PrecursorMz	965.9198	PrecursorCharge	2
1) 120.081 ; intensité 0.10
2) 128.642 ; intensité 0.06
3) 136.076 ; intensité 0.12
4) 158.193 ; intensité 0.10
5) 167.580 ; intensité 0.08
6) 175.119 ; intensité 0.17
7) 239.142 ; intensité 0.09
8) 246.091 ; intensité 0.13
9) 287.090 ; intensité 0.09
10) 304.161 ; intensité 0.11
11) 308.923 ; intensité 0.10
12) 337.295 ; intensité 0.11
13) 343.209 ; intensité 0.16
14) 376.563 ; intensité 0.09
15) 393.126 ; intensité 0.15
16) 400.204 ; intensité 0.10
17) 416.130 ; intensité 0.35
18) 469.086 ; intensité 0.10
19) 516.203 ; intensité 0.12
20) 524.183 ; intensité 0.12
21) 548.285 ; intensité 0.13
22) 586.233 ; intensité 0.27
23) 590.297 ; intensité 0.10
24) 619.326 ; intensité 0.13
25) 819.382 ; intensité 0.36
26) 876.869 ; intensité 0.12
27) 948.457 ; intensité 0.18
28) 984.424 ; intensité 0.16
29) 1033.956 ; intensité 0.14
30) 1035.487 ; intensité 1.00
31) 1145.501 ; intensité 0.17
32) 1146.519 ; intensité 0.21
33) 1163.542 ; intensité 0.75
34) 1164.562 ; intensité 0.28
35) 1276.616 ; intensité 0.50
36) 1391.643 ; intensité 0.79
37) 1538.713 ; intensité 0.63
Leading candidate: MNM(+15.99)FDIQSEAEAMLER, secure
Molecular formula: C79H127N21O29S3
Precursor error: -1.0 ppm
Intensity explained: 61%
Bond coverage: 11 of 15
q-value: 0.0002
Protein match: Kinesin-like protein (LOC113498683, A0A7E5W254)
Residues: 162-177
Residues the ladder does not order: M1-N2, E9-E11, M13-L14
Interpreted peaks: 175.119 y(1), 304.161 y(2), 548.285 y(4), 619.326 y(5), 948.457 y(8), 1035.487 y(9), 1163.542 y(10), 1276.616 y(11), 1391.643 y(12), 1538.713 y(13), 246.091 b(2), 393.126 b(3), 1146.519 y(10)-NH3, 524.183 NM(+15.99)FD internal, 120.081 imm. F

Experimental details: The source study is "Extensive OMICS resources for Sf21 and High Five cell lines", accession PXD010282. Species listed for the study: Spodoptera frugiperda and Trichoplusia ni. Sample details: strain: High Five; material: cells; extract: tryptic peptides, high pH reversed-phase prefractionated; method: MaxQuant Andromeda peak list, HCD FTMS. Digestion protease: trypsin. These are deconvoluted peaks, so an ion of higher charge, the precursor included, can appear at its 1+ m/z.